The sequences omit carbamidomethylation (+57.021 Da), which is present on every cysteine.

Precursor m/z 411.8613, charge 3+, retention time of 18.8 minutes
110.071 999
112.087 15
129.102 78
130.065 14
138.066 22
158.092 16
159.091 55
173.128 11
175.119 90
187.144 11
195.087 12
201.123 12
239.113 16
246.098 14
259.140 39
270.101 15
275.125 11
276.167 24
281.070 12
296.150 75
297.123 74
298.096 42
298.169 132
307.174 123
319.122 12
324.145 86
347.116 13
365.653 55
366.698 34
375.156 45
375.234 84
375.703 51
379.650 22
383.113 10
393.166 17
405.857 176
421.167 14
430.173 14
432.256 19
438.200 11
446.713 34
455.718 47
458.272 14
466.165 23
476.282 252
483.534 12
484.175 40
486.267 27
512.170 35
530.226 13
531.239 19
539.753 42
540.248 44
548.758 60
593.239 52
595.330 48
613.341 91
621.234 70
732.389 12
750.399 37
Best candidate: HWCHHTVTR
Reliability: near certain
Not ruled out: none found
Mods: only the fixed ones | Monoisotopic mass: 1232.5621 Da | Error: -0.1 ppm | Protein: Collagen alpha-1(XXVI) chain (COL26A1, Q96A83) | Residues: 54-62 | Taxon: Homo sapiens | Measured neutral mass: 1232.562 Da
Marked peaks:
175.119	y1
276.167	y2
375.234	y3
476.282	y4
613.341	y5
307.174	y5^2
750.399	y6
375.703	y6^2
455.718	y7^2
548.758	y8^2
324.145	b2
484.175	b3
621.234	b4
379.650	b5^2
430.173	b6^2
158.092	y1-NH3
259.140	y2-NH3
458.272	y4-H2O
595.330	y5-H2O
298.169	y5-H2O^2
732.389	y6-H2O
366.698	y6-H2O^2
446.713	y7-H2O^2
539.753	y8-H2O^2
540.248	y8-NH3^2
466.165	b3-H2O
421.167	b6-H2O^2
296.150	a2
593.239	a4
405.857	prec-H2O^3
173.128	int(TV-CO)
201.123	int(TV)
239.113	int(HT)
270.101	int(CH-CO)
275.125	int(HH)
298.096	int(CH)
319.122	int(WC-CO)
347.116	int(WC)
110.071	Imm-H
112.087	Imm-R-NH3
159.091	Imm-W

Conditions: The sample analysed here came from Homo sapiens. Proteins were proteolysed with trypsin. The fragmentation method was HCD.